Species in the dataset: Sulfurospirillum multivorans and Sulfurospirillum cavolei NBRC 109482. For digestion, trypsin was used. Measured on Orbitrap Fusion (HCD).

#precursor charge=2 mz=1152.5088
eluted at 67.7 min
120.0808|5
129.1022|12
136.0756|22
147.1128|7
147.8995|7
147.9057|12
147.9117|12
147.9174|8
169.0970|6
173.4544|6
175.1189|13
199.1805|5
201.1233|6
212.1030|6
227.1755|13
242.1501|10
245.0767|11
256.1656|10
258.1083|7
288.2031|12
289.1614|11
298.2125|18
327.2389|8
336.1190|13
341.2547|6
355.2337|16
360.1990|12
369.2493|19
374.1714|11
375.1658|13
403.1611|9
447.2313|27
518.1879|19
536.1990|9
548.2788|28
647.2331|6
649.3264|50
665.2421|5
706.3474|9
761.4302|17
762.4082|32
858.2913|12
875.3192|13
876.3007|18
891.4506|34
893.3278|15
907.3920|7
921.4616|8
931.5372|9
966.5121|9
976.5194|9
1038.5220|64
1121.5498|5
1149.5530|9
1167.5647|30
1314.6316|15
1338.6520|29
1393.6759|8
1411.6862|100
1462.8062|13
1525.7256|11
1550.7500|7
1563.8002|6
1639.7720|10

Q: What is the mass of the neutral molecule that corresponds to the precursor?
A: 2303.003 Da, from (m/z − 1.00728) × 2.

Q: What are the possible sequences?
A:
* EAGYDENNPFEFELTTSANR | very high, 99%

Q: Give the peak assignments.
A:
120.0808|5 imm. F
129.1022|12 ?
136.0756|22 imm. Y
147.1128|7 ?
147.8995|7 ?
147.9057|12 ?
147.9117|12 ?
147.9174|8 ?
169.0970|6 ?
173.4544|6 ?
175.1189|13 y1+
199.1805|5 ?
201.1233|6 ?
212.1030|6 internal-NP
227.1755|13 ?
242.1501|10 ?
245.0767|11 internal-DE
256.1656|10 ?
258.1083|7 b3+
288.2031|12 ?
289.1614|11 y2+
298.2125|18 ?
327.2389|8 ?
336.1190|13 internal-GYD
341.2547|6 ?
355.2337|16 ?
360.1990|12 y3+
369.2493|19 ?
374.1714|11 internal-PFE
375.1658|13 ?
403.1611|9 b4-H2O+
447.2313|27 y4+
518.1879|19 b5-H2O+
536.1990|9 b5+
548.2788|28 y5+
647.2331|6 b6-H2O+
649.3264|50 y6+
665.2421|5 b6+
706.3474|9 y12++
761.4302|17 ?
762.4082|32 y7+
858.2913|12 ?
875.3192|13 b8-H2O+
876.3007|18 b8-NH3+
891.4506|34 y8+
893.3278|15 b8+
907.3920|7 ?
921.4616|8 ?
931.5372|9 ?
966.5121|9 ?
976.5194|9 ?
1038.5220|64 y9+
1121.5498|5 ?
1149.5530|9 y10-H2O+
1167.5647|30 y10+
1314.6316|15 y11+
1338.6520|29 ?
1393.6759|8 y12-H2O+
1411.6862|100 y12+
1462.8062|13 ?
1525.7256|11 y13+
1550.7500|7 ?
1563.8002|6 ?
1639.7720|10 y14+